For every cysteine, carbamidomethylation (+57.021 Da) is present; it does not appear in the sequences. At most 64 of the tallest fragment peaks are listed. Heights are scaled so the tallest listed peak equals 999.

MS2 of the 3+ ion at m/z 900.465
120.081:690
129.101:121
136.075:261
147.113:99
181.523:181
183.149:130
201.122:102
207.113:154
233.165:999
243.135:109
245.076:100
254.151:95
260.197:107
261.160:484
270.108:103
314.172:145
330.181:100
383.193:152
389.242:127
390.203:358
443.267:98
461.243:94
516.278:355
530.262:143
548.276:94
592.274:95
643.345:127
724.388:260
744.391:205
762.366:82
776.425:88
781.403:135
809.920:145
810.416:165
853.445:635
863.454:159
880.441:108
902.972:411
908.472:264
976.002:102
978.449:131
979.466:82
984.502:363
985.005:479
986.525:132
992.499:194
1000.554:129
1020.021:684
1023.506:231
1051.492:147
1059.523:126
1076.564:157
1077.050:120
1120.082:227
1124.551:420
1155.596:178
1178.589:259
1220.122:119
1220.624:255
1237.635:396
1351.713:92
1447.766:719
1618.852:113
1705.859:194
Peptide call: FLEASIAYVSGNPILTDKEFDELK (99%)
Molecular formula: C124H191N27O40; Monoisotopic mass: 2698.3742 Da; Matched intensity: 76%; Bond coverage: 18 of 23; Observed mass: 2698.373 Da; Residues whose order the peaks leave open: F1-L2, P13-I14, K18-D21
Explained peaks:
147.11	y1
260.20	y2
389.24	y3
908.47	y7
1023.51	y8
1124.55	y9
1237.64	y10
1447.77	y12
724.39	y12²⁺
781.40	y13²⁺
1618.85	y14
809.92	y14²⁺
1705.86	y15
853.45	y15²⁺
902.97	y16²⁺
984.50	y17²⁺
1020.02	y18²⁺
1076.56	y19²⁺
1120.08	y20²⁺
1155.60	y21²⁺
1220.12	y22²⁺
261.16	b2
390.20	b3
461.24	b4
548.28	b5
129.10	y1-H2O
762.37	y6-H2O
976.00	y17-NH3²⁺
530.26	b5-H2O
643.35	b6-H2O
233.17	a2
201.12	SI internal
243.14	LE internal
245.08	DE internal
314.17	LEA internal
120.08	Imm-F
136.08	Imm-Y
810.42	y14²⁺ iso1
985.01	y17²⁺ iso1
1220.62	y22²⁺ iso1

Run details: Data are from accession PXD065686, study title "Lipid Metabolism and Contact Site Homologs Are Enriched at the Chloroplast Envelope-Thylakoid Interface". The sample was obtained from Lathyrus oleraceus. The sample: material: chloroplast membrane fraction; extract: sucrose gradient membrane fraction, in-gel tryptic digest. Protein cleavage by trypsin. Instrument | Orbitrap Eclipse.